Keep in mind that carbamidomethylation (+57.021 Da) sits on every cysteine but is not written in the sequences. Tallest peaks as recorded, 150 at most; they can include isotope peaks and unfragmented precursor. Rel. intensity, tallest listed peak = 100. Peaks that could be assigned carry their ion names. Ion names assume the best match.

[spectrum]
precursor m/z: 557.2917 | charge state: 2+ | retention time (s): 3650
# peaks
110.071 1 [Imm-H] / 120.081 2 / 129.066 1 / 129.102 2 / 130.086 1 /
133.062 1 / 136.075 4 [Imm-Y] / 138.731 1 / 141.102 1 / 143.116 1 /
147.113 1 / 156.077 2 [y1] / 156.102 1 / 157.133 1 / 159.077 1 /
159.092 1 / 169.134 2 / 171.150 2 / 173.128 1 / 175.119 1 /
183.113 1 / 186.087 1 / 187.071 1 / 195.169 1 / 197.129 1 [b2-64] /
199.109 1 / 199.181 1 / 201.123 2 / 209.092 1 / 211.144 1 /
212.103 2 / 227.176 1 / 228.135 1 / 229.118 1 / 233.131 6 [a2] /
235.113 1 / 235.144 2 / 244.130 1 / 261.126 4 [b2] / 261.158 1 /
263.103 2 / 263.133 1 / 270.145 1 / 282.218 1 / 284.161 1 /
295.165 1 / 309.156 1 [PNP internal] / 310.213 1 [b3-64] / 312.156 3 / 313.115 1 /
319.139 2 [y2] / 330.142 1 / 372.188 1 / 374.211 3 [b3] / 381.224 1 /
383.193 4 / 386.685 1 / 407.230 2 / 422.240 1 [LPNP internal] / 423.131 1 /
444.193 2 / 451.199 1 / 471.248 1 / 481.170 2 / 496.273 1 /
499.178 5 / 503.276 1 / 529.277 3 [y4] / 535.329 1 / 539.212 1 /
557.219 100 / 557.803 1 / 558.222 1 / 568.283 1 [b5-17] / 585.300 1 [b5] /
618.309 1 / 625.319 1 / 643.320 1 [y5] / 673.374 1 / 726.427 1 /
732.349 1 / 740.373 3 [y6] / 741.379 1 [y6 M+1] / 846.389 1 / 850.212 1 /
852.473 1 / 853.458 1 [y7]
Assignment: M[+15.9949]ILPNPLYH (almost certain)
Modifications: oxidation on M1
Chemical formula: C52H80N12O13S
Calculated mass: 1112.5689 Da
Precursor mass error: -0.0 ppm
Share of listed intensity explained: 18%
Bonds covered: 6 of 8
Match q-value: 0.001
Protein: Medium-chain acyl-CoA ligase ACSF2, mitochondrial (ACSF2, Q96CM8)
Protein's organism: Homo sapiens
Order not shown by the fragments: M1-I2, P6-L7

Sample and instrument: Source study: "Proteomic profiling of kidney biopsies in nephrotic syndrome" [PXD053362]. The sample was prepared from Homo sapiens. Sample conditions: material: laser-microdissected kidney biopsy tissue (FFPE); clinical group: idiopathic nephrotic syndrome. The sample was digested using trypsin. These are HCD spectra acquired on Orbitrap Exploris 480.